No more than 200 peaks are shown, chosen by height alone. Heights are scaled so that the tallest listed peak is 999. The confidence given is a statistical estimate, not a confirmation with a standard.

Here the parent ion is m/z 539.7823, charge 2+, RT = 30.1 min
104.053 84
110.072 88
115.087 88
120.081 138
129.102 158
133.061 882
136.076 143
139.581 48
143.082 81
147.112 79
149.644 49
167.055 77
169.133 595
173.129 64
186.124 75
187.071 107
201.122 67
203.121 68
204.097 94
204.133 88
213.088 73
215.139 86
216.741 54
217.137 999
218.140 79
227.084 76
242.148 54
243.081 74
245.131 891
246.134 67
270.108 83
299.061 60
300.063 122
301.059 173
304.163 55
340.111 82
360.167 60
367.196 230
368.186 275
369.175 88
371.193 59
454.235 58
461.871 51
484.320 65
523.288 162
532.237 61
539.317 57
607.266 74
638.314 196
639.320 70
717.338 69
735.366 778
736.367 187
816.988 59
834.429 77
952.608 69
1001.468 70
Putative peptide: IMVPN[+0.9840]GVYGK [high, 99%]
Calculated monoisotopic mass: 1077.5529 Da
Cleavages seen: 7 of 9
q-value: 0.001
Measured neutral mass: 1077.550 Da
Residues the ladder does not order: I1-M2, G6-V7
Labelled peaks: 104.053 -> imm(M); 129.102 -> y1-18; 136.076 -> imm(Y); 147.112 -> y1; 186.124 -> y2-18; 204.133 -> y2; 213.088 -> int. PN[+0.9840]; 217.137 -> a2; 218.140 -> a2 iso1; 245.131 -> b2; 246.134 -> b2 iso1; 270.108 -> int. PN[+0.9840]G; 367.196 -> y3; 368.186 -> y7^2; 369.175 -> int. VPN[+0.9840]G; 523.288 -> y5; 532.237 -> int. PN[+0.9840]GVY; 638.314 -> y6; 639.320 -> y6 iso1; 735.366 -> y7; 736.367 -> y7 iso1; 834.429 -> y8

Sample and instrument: Peptides were generated by digestion with trypsin. These are HCD spectra acquired on Q Exactive HF.